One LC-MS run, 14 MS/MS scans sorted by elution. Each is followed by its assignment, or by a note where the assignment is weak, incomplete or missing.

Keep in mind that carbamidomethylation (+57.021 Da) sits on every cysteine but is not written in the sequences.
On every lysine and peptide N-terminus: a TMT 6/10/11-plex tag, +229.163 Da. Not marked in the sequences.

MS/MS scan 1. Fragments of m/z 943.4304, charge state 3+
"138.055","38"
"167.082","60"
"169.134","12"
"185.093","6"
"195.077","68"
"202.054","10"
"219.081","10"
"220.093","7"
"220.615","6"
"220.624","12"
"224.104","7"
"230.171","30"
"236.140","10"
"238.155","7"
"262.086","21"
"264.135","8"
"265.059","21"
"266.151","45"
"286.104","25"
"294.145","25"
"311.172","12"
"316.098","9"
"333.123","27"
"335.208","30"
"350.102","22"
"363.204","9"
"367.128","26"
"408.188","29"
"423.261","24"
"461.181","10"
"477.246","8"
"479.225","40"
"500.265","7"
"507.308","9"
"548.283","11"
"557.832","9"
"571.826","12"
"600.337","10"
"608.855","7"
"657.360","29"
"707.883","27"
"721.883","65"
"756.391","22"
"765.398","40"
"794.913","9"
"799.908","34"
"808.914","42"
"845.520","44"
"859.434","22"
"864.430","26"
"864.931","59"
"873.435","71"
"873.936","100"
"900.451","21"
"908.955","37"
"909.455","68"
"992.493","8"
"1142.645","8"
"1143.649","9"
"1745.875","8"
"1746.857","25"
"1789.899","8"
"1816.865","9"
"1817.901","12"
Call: EKEPAEGNESSEAPS[Phospho]PVNAM[Oxidation]NS (prob. 98%)
Fragment ions:
- 220.093: y2
- 367.128: y3
- 845.520: b3
- 423.261: b3^2
- 507.308: b5^2
- 1142.645: b6
- 571.826: b6^2
- 600.337: b7^2
- 657.360: b8^2
- 721.883: b9^2
- 765.398: b10^2
- 808.914: b11^2
- 1745.875: b12
- 873.435: b12^2
- 908.955: b13^2
- 350.102: y3-17
- 756.391: b10-18^2
- 799.908: b11-18^2
- 864.430: b12-18^2
- 864.931: b12-17^2
- 900.451: b13-17^2
- 219.081: internal AM[Oxidation]
- 262.086: internal M[Oxidation]N
- 265.059: internal PS[Phospho]
- 311.172: internal PVN
- 333.123: internal NAM[Oxidation]
- 461.181: internal PS[Phospho]PV
- 230.171: intact tag
- 873.936: b12^2 13C
- 909.455: b13^2 13C
- 1143.649: b6 13C

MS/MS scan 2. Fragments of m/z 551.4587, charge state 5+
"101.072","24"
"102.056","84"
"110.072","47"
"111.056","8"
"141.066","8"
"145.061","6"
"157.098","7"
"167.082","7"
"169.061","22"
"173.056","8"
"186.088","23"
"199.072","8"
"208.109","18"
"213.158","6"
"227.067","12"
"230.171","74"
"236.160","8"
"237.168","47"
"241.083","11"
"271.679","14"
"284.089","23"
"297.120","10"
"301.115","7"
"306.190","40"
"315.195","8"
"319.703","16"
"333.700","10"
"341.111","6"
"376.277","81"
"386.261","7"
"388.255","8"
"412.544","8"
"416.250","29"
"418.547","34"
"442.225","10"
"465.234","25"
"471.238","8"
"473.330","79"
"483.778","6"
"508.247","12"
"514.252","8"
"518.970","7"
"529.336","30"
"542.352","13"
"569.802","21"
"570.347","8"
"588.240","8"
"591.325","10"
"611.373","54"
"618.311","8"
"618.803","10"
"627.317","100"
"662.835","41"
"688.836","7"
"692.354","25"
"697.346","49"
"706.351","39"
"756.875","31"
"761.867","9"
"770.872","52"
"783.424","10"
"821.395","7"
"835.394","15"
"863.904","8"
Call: WLHSGRGDDASEEGQNGSS[Phospho]PK isolated at M+1 (prob. 95%)
Fragment ions:
- 376.277: y1
- 473.330: y2
- 237.168: y2^2
- 416.250: b1
- 529.336: b2
- 333.700: b3^2
- 483.778: b6^2
- 569.802: b8^2
- 627.317: b9^2
- 418.547: b9^3
- 662.835: b10^2
- 442.225: b10^3
- 706.351: b11^2
- 471.238: b11^3
- 770.872: b12^2
- 514.252: b12^3
- 835.394: b13^2
- 863.904: b14^2
- 542.352: y3-98
- 271.679: y3-98^2
- 315.195: y4-98^2
- 618.311: b9-18^2
- 618.803: b9-17^2
- 697.346: b11-18^2
- 761.867: b12-18^2
- 388.255: a1
- 145.061: internal SG
- 173.056: internal GD
- 186.088: internal GQ
- 101.072: imm(Q)
- 102.056: imm(E)
- 110.072: imm(H)
- 230.171: intact tag

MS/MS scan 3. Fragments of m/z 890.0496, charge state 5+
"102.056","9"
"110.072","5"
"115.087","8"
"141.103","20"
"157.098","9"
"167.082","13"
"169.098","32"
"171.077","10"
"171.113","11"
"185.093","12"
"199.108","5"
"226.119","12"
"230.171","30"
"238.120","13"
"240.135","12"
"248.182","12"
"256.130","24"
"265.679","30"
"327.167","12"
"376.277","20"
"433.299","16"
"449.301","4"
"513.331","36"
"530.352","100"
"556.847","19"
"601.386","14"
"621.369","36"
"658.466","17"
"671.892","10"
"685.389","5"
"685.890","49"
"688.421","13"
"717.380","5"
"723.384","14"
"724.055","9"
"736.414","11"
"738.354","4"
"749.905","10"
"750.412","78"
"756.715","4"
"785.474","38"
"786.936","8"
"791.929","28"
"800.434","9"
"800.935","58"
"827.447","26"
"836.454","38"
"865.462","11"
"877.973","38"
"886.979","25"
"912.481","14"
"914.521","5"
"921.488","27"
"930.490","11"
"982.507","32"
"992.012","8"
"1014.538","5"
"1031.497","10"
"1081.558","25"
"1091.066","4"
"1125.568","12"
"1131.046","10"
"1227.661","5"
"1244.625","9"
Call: AKPAAQSEEETATSPAASPTPQSAERS[Phospho]PSQEPSAPGK isolated at M+1 (prob. 60%); else AKPAAQSEEETATSPAASPTPQSAERSPS[Phospho]QEPSAPGK isolated at M+1 (prob. 20%); else AKPAAQSEEETATSPAASPTPQS[Phospho]AERSPSQEPSAPGK isolated at M+1 (prob. 15%)
The site of the modification is ambiguous.
Fragment ions for the first candidate:
- 376.277: y1
- 433.299: y2
- 530.352: y3
- 265.679: y3^2
- 601.386: y4
- 688.421: y5
- 785.474: y6
- 914.521: y7
- 1031.497: y17^2
- 658.466: b2
- 449.301: b5^2
- 513.331: b6^2
- 556.847: b7^2
- 621.369: b8^2
- 685.890: b9^2
- 750.412: b10^2
- 800.935: b11^2
- 836.454: b12^2
- 886.979: b13^2
- 930.490: b14^2
- 1014.538: b16^2
- 982.507: y17-98^2
- 1081.558: y19-98^2
- 791.929: b11-18^2
- 827.447: b12-18^2
- 877.973: b13-18^2
- 921.488: b14-18^2
- 141.103: internal PA-28
- 157.098: internal SP-28
- 167.082: internal SP-18
- 169.098: internal PA
- 171.113: internal PT-28
- 185.093: internal SP
- 199.108: internal PT
- 226.119: internal PQ
- 238.120: internal SPA-18
- 240.135: internal PAA
- 256.130: internal SPA
- 327.167: internal TPQ
- 102.056: imm(E)
- 230.171: intact tag

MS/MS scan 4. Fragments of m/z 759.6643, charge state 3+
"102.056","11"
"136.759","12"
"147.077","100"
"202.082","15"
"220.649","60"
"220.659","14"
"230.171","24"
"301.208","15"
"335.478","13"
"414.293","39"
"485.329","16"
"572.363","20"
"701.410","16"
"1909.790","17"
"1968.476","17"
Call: ALASET[Phospho]NGTDSN[Deamidated]GSNSSNIQ (prob. 30%); else ALASET[Phospho]N[Deamidated]GTDSNGSNSSNIQ (prob. 25%); else ALASET[Phospho]NGTDSNGSN[Deamidated]SSNIQ (prob. 5%); else ALASET[Phospho]NGTDSNGSNSSN[Deamidated]IQ (prob. 5%); else something unlisted (prob. 35%)
Fragment ions for the first candidate:
- 147.077: y1
- 301.208: b1
- 414.293: b2
- 485.329: b3
- 572.363: b4
- 701.410: b5
- 202.082: internal SN
- 102.056: imm(E)
- 230.171: intact tag

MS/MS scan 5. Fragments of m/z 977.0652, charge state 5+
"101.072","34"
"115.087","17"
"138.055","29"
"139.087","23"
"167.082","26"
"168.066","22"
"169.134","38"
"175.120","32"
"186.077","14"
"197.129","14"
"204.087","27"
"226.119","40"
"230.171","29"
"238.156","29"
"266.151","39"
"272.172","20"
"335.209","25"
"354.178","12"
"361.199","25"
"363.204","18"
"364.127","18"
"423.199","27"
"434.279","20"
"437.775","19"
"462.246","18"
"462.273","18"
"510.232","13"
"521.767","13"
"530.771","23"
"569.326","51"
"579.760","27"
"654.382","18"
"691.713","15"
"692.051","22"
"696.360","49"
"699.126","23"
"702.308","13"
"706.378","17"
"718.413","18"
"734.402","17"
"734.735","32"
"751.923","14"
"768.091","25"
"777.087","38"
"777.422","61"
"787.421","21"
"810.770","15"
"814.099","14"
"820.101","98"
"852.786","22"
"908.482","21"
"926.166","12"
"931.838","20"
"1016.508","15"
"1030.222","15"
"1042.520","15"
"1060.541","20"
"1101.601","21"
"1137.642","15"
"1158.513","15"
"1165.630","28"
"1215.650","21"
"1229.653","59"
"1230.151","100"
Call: KGPGSHDAVQPRPSAEQQEPVS[Phospho]PVVSPQQS[Phospho]PPTS[Phospho]PHTWR (prob. 40%); else KGPGSHDAVQPRPSAEQQEPVSPVVS[Phospho]PQQS[Phospho]PPTS[Phospho]PHTWR (prob. 30%); else KGPGSHDAVQPRPSAEQQEPVS[Phospho]PVVS[Phospho]PQQSPPTS[Phospho]PHTWR (prob. 5%); else something unlisted (prob. 25%)
The site of the modification is ambiguous.
Fragment ions for the first candidate:
- 175.120: y1
- 361.199: y2
- 462.246: y3
- 696.360: y5
- 1158.513: y9
- 579.760: y9^2
- 1137.642: b7
- 569.326: b7^2
- 654.382: b9^2
- 718.413: b10^2
- 691.713: b16^3
- 734.402: b17^3
- 777.087: b18^3
- 1229.653: b19^2
- 820.101: b19^3
- 1060.541: y9-98
- 530.771: y9-98^2
- 434.279: b5-18^2
- 354.178: internal PQQ
- 364.127: internal PVS[Phospho]
- 423.199: internal HDAV
- 101.072: imm(Q)
- 230.171: intact tag
- 692.051: b16^3 13C
- 734.735: b17^3 13C
- 777.422: b18^3 13C
- 1230.151: b19^2 13C

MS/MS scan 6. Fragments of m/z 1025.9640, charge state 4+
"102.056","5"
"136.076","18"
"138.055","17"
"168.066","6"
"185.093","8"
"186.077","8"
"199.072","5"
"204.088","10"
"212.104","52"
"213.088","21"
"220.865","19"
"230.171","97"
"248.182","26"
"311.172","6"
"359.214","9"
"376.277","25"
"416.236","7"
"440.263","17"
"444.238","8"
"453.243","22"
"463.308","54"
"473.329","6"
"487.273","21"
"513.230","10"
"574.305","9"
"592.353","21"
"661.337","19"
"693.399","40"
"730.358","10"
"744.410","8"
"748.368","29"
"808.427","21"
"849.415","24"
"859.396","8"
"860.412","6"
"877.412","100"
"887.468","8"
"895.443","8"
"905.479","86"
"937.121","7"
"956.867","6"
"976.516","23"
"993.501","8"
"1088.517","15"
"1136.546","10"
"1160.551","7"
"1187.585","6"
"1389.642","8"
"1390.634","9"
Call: TNDSTEQNVSDGT[Phospho]PM[Oxidation]PDSYPTTPSSTDAPTSESK isolated at M+2 (prob. 15%); else TNDSTEQNVSDGTPM[Oxidation]PDSY[Phospho]PTTPSSTDAPTSESK isolated at M+2 (prob. 15%); else TNDSTEQNVS[Phospho]DGTPM[Oxidation]PDSYPTTPSSTDAPTSESK isolated at M+2 (prob. 10%); else something unlisted (prob. 60%)
The site of the modification is ambiguous.
Fragment ions for the first candidate:
- 376.277: y1
- 463.308: y2
- 592.353: y3
- 748.368: b5
- 877.412: b6
- 730.358: b5-18
- 859.396: b6-18
- 849.415: a6
- 102.056: imm(E)
- 136.076: imm(Y)
- 230.171: intact tag

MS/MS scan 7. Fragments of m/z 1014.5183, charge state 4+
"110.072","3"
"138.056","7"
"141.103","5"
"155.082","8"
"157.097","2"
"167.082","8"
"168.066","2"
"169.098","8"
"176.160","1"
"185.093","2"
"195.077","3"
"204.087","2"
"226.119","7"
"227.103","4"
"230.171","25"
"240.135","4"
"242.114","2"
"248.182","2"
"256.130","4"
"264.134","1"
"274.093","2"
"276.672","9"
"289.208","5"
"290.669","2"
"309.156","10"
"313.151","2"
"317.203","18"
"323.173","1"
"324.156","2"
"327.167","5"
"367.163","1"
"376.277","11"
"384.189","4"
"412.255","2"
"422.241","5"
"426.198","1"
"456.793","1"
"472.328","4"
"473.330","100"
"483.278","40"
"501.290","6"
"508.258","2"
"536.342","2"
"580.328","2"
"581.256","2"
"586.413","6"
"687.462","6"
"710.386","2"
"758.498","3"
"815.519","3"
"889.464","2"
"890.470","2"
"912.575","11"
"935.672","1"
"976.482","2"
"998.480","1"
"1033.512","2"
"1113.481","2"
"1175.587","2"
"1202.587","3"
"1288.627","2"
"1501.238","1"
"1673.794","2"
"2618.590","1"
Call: SPS[Phospho]PPPDGSPAATPEIRVNHEPEPASGASPGATIPK isolated at M+1 (prob. 75%); else SPS[Phospho]PPPDGSPAATPEIRVN[Deamidated]HEPEPASGASPGATIPK (prob. 10%); else something unlisted (prob. 15%)
The extra dalton could be deamidation or an isotope peak.
Fragment ions for the first candidate:
- 376.277: y1
- 473.330: y2
- 586.413: y3
- 687.462: y4
- 758.498: y5
- 815.519: y6
- 912.575: y7
- 456.793: y7^2
- 317.203: b1
- 581.256: b3
- 1033.512: b18^2
- 483.278: b3-98
- 580.328: b4-98
- 889.464: b7-98
- 1113.481: b9-18
- 289.208: a1
- 141.103: internal PA-28
- 155.082: internal PG
- 157.097: internal SP-28
- 167.082: internal SP-18
- 169.098: internal PA
- 185.093: internal SP
- 226.119: internal PGA
- 227.103: internal PE
- 240.135: internal PAA
- 242.114: internal GSP
- 256.130: internal SPA
- 313.151: internal GSPA
- 324.156: internal PEP
- 327.167: internal SPAA
- 367.163: internal PPDG
- 384.189: internal PASGA
- 110.072: imm(H)
- 230.171: intact tag
- 890.470: b7-98 13C

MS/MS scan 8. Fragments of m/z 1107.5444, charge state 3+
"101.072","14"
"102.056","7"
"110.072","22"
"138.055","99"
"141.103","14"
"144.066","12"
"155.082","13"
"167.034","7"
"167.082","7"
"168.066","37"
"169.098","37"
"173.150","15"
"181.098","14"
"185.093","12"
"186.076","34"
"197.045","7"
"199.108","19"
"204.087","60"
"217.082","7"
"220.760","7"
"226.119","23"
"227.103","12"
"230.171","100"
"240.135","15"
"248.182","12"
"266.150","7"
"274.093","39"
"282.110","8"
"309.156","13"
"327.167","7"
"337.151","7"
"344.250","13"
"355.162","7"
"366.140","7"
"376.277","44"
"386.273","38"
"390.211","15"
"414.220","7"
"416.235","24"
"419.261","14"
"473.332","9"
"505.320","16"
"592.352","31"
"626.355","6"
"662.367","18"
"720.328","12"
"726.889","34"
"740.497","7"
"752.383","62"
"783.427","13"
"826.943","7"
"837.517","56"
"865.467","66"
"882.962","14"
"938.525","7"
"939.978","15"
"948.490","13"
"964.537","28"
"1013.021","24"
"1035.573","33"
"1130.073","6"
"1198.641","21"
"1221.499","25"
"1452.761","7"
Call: RPVSVS[Phospho]PSSSQEISENQYAVICSEK isolated at M+1 (prob. 70%); else RPVS[Phospho]VSPSSSQEISENQ[Deamidated]YAVICSEK (prob. 15%); else RPVS[Phospho]VSPSSSQEISENQYAVICSEK isolated at M+1 (prob. 5%)
Fragment ions for the first candidate:
- 376.277: y1
- 505.320: y2
- 592.352: y3
- 752.383: y4
- 865.467: y5
- 964.537: y6
- 1035.573: y7
- 1198.641: y8
- 386.273: b1
- 837.517: b6-98
- 419.261: b6-98^2
- 662.367: b11-98^2
- 1452.761: b12-98
- 726.889: b12-98^2
- 783.427: b13-98^2
- 826.943: b14-98^2
- 948.490: b16-98^2
- 101.072: imm(Q)
- 102.056: imm(E)
- 230.171: intact tag

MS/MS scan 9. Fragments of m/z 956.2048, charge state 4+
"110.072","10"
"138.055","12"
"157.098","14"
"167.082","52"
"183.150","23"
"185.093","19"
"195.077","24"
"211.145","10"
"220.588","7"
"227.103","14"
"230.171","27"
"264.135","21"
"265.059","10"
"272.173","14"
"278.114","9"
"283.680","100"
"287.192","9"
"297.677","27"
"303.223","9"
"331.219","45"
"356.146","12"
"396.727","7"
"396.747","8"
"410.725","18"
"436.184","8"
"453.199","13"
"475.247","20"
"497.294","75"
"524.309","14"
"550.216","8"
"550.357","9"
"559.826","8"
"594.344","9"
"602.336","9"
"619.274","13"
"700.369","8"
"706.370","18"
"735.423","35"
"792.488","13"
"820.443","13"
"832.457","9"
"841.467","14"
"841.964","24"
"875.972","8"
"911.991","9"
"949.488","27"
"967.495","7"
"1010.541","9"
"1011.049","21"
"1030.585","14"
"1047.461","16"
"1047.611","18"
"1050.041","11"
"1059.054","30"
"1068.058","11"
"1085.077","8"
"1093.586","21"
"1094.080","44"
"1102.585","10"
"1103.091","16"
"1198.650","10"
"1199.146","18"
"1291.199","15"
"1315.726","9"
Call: TPS[Phospho]PPEEPSPLPS[Phospho]PTAS[Phospho]PNHTLAPASPAPVRPR (prob. 30%); else TPS[Phospho]PPEEPS[Phospho]PLPSPTAS[Phospho]PNHTLAPASPAPVRPR (prob. 20%); else TPS[Phospho]PPEEPS[Phospho]PLPS[Phospho]PTASPNHTLAPASPAPVRPR (prob. 15%); else TPS[Phospho]PPEEPSPLPSPT[Phospho]AS[Phospho]PNHTLAPASPAPVRPR (prob. 5%); else something unlisted (prob. 30%)
The site of the modification is ambiguous.
Fragment ions for the first candidate:
- 272.173: y2
- 792.488: y7
- 396.747: y7^2
- 1047.611: y10
- 524.309: y10^2
- 559.826: y11^2
- 735.423: y14^2
- 706.370: y20^3
- 331.219: b1
- 1047.461: b7
- 1030.585: y10-17
- 832.457: y16-17^2
- 1050.041: y20-18^2
- 497.294: b3-98
- 594.344: b4-98
- 820.443: b6-98
- 949.488: b7-98
- 303.223: a1
- 356.146: internal PEE
- 453.199: internal PPEE
- 110.072: imm(H)
- 230.171: intact tag

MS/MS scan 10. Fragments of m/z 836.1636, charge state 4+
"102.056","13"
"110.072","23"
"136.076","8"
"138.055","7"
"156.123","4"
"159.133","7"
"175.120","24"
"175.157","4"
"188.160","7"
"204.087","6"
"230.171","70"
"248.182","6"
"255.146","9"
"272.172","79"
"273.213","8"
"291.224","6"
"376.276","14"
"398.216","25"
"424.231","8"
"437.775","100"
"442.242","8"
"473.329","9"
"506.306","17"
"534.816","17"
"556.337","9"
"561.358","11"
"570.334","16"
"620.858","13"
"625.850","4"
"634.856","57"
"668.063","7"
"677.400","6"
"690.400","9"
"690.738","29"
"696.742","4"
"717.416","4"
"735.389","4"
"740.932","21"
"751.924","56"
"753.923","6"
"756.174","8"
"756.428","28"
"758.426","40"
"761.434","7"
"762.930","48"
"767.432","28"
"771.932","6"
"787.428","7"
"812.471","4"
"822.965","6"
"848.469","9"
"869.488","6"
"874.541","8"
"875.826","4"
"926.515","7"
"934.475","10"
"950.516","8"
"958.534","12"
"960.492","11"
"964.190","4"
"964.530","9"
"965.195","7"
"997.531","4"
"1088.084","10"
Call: AKTDHGAEIVYKS[Phospho]PVVS[Phospho]GDTS[Phospho]PR (prob. 50%); else AKTDHGAEIVY[Phospho]KS[Phospho]PVVSGDTS[Phospho]PR (prob. 15%); else AKTDHGAEIVY[Phospho]KSPVVS[Phospho]GDTS[Phospho]PR (prob. 15%); else something unlisted (prob. 20%)
The site of the modification is ambiguous.
Fragment ions for the first candidate:
- 175.120: y1
- 272.172: y2
- 874.541: b4
- 437.775: b4^2
- 506.306: b5^2
- 534.816: b6^2
- 570.334: b7^2
- 634.856: b8^2
- 740.932: b10^2
- 255.146: y2-17
- 442.242: y4-98
- 625.850: b8-18^2
- 273.213: a1
- 102.056: imm(E)
- 110.072: imm(H)
- 136.076: imm(Y)
- 230.171: intact tag

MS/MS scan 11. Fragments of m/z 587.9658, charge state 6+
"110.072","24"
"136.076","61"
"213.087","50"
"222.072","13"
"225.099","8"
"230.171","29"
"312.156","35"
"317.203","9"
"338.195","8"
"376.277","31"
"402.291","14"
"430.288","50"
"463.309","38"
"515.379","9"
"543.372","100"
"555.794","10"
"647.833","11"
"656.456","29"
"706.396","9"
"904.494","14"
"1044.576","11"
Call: SLLLADSNGYTNLPDVVQPSHS[Phospho]PTENSK isolated at M+1 (prob. 80%); else something unlisted (prob. 20%)
Fragment ions:
- 376.277: y1
- 463.309: y2
- 706.396: y4
- 904.494: y6
- 317.203: b1
- 430.288: b2
- 543.372: b3
- 656.456: b4
- 555.794: y8-98^2
- 647.833: y10-98^2
- 402.291: a2
- 515.379: a3
- 213.087: internal PD
- 225.099: internal SH
- 312.156: internal PDV
- 110.072: imm(H)
- 136.076: imm(Y)
- 230.171: intact tag

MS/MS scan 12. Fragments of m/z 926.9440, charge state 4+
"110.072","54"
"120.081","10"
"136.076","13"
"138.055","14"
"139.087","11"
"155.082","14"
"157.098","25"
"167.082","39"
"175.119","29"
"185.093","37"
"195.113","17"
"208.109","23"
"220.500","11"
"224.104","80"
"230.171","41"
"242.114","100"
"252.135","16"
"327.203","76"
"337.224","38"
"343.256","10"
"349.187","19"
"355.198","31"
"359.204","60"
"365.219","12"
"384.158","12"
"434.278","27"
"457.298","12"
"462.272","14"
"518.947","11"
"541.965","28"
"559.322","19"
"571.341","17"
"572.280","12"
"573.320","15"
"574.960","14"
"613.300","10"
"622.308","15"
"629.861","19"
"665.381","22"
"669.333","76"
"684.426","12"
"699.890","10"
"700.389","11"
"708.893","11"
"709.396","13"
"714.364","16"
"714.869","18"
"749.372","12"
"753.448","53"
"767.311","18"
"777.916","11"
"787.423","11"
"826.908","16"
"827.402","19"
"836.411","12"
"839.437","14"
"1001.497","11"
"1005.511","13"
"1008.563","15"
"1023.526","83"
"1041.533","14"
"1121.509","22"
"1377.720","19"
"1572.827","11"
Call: LNNLS[Phospho]PASHLASSS[Phospho]PPPGLPSGLPSGLPSGS[Phospho]PSR (prob. 70%); else LNNLS[Phospho]PASHLASSS[Phospho]PPPGLPSGLPSGLPS[Phospho]GSPSR (prob. 10%); else LNNLS[Phospho]PASHLASS[Phospho]SPPPGLPSGLPSGLPSGS[Phospho]PSR (prob. 10%)
The site of the modification is ambiguous.
Fragment ions for the first candidate:
- 175.119: y1
- 359.204: y3
- 767.311: y7
- 384.158: y7^2
- 1121.509: y11
- 343.256: b1
- 457.298: b2
- 571.341: b3
- 684.426: b4
- 622.308: b9^2
- 714.364: b11^2
- 572.280: y6-98
- 669.333: y7-98
- 839.437: y9-98
- 1023.526: y11-98
- 1377.720: y15-98
- 753.448: b5-98
- 1001.497: b7-18
- 1008.563: b8-98
- 573.320: b9-98^2
- 613.300: b9-18^2
- 629.861: b10-98^2
- 665.381: b11-98^2
- 708.893: b12-98^2
- 749.372: b12-17^2
- 155.082: internal PG
- 157.098: internal PS-28
- 167.082: internal PS-18
- 185.093: internal PS
- 195.113: internal PP
- 224.104: internal PSG-18
- 242.114: internal PSG
- 252.135: internal PPG
- 349.187: internal PPPG
- 355.198: internal GLPS
- 365.219: internal PPGL
- 462.272: internal PPPGL
- 559.322: internal PPPGLP
- 110.072: imm(H)
- 230.171: intact tag
- 709.396: b12-98^2 13C
- 714.869: b11^2 13C

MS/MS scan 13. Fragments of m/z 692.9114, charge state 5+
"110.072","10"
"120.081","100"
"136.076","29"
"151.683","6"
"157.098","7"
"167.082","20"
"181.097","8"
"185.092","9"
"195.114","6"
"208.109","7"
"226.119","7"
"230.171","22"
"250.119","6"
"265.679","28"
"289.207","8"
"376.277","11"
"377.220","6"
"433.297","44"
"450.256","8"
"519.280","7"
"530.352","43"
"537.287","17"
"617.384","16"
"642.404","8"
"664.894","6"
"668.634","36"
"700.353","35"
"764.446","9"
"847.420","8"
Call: GYSYFT[Phospho]GSS[Phospho]PPLSPSTPSES[Phospho]PTFSPGK (prob. 15%); else GYSYFT[Phospho]GSS[Phospho]PPLS[Phospho]PSTPSESPTFSPGK (prob. 15%); else GYSYFT[Phospho]GSS[Phospho]PPLSPST[Phospho]PSESPTFSPGK (prob. 10%); else GYSYFTGS[Phospho]S[Phospho]PPLSPSTPSES[Phospho]PTFSPGK (prob. 10%); else something unlisted (prob. 50%)
The site of the modification is ambiguous.
Fragment ions for the first candidate:
- 376.277: y1
- 433.297: y2
- 530.352: y3
- 265.679: y3^2
- 617.384: y4
- 764.446: y5
- 450.256: b2
- 537.287: b3
- 700.353: b4
- 847.420: b5
- 519.280: b3-18
- 157.098: internal SP-28
- 167.082: internal SP-18
- 185.092: internal SP
- 195.114: internal PP
- 120.081: imm(F)
- 136.076: imm(Y)
- 230.171: intact tag

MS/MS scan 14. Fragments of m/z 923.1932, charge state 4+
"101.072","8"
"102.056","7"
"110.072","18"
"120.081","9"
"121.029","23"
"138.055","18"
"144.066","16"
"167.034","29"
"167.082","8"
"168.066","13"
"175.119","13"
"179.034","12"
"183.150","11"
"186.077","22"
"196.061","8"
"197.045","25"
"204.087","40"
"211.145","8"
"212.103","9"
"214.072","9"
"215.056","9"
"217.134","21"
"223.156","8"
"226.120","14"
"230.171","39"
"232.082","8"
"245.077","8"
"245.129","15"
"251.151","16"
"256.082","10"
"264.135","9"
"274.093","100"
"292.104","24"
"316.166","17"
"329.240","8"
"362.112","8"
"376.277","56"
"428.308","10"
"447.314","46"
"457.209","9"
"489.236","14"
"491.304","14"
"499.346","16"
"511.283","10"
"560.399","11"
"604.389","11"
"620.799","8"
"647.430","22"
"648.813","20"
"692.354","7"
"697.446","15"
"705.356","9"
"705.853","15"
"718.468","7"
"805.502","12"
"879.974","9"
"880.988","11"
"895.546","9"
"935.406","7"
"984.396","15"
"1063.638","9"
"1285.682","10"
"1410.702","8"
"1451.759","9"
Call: SGHLGSGEGGNGGLPFAACS[Phospho]PPSPSALIQELEER isolated at M+2 (prob. 15%); else SGHLGSGEGGNGGLPFAACSPPS[Phospho]PSALIQELEER isolated at M+2 (prob. 10%); else SGHLGSGEGGN[Deamidated]GGLPFAACS[Phospho]PPSPSALIQELEER isolated at M+1 (prob. 5%); else something unlisted (prob. 70%)
Fragment ions for the first candidate:
- 175.119: y1
- 511.283: b3
- 648.813: b13^2
- 705.356: b14^2
- 1451.759: y13-17
- 101.072: imm(Q)
- 102.056: imm(E)
- 110.072: imm(H)
- 120.081: imm(F)
- 230.171: intact tag
- 705.853: b14^2 13C

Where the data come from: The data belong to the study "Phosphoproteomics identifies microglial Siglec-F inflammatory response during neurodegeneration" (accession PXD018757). The sample was sourced from Mus musculus. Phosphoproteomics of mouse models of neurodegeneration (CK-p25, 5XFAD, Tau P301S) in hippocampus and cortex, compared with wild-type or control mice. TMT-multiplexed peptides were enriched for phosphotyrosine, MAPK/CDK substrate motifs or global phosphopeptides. The sample: method: TMT labelled, phosphopeptide enrichment, LC-MS/MS. Proteins were digested with trypsin. Acquired with HCD fragmentation.